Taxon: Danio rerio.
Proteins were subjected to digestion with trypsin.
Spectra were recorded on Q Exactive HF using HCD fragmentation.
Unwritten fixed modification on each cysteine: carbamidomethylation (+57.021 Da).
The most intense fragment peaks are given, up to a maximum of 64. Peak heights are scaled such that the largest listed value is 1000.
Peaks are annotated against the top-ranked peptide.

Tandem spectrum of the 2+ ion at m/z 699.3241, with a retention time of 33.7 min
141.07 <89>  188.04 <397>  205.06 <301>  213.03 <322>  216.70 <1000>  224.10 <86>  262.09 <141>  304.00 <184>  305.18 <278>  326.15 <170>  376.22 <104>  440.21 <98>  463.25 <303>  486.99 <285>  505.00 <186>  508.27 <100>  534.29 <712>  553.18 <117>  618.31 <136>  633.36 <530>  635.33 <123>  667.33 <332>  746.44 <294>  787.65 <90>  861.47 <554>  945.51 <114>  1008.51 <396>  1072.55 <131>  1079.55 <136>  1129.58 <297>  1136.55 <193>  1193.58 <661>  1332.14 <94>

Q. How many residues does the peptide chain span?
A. It has 15 residues.

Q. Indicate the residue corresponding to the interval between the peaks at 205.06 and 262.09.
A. Subtraction gives 57.03, which matches the residue mass of glycine (G) (57.02).

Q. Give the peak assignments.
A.
- 305.18: y3+ +GTK
- 376.22: y4+ +A
- 463.25: y5+ +S
- 534.29: y6+ +A
- 633.36: y7+ +V
- 746.44: y8+ +L
- 861.47: y9+ +D
- 1008.51: y10+ +M(+15.99)
- 1079.55: y11+ +A
- 1136.55: y12+ +G
- 1193.58: y13+ +G
- 205.06: b2+ +GM(+15.99)
- 262.09: b3+ +G
- 1129.58: y13-CH4SO+
- 141.07: b2-CH4SO+
- 326.15: b5-CH4SO+
- 667.33: prec-CH4SO++

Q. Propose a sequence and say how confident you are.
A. GM(+15.99)GGAM(+15.99)DLVASAGTK, 0.99

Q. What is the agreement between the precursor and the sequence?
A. From the calculated m/z, 699.3236, an error of +0.7 ppm follows.

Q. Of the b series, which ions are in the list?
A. b2 and b3.

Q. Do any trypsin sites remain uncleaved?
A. It has none.